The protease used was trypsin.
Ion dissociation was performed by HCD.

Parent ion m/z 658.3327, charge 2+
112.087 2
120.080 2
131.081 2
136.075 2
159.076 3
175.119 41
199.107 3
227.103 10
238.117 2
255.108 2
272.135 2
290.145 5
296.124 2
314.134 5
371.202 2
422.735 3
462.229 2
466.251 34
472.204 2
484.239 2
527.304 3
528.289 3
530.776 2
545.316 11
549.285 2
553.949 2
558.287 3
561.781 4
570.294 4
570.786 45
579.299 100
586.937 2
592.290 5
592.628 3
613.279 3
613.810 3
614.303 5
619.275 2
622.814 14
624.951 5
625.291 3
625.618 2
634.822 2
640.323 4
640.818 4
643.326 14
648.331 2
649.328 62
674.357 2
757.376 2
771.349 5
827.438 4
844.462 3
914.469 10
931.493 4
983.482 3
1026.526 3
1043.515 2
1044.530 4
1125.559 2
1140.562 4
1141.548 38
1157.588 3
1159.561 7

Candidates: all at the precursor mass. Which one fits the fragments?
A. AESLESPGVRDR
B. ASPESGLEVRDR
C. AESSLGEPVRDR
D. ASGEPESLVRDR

Answer: B
A count of matched b and y ions gives 8 for A, 17 for B, 8 for C and 10 for D.

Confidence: secure
Identified fragments:
ion	m/z
y(1)	175.119
y(2)	290.145
y(4)	545.316
y(5)	674.357
y(7)	844.462
y(7)^2	422.735
y(8)	931.493
y(8)^2	466.251
y(9)^2	530.776
y(10)	1157.588
y(10)^2	579.299
y(11)^2	622.814
b(2)	159.076
b(5)	472.204
b(8)	771.349
b(10)	1026.526
b(11)	1141.548
y(2)-18	272.135
y(4)-18	527.304
y(4)-17	528.289
y(7)-17	827.438
y(8)-17	914.469
y(9)-17	1043.515
y(10)-17	1140.562
y(10)-18^2	570.294
y(10)-17^2	570.786
y(11)-18^2	613.810
y(11)-17^2	614.303
b(3)-18	238.117
a(2)	131.081
parent-18^2	649.328
internal-PE-28	199.107
internal-PE	227.103
internal-SPE-18	296.124
internal-SPE	314.134
internal-VRD	371.202
internal-PESGL	484.239
internal-PESGLE	613.279
immonium R-17	112.087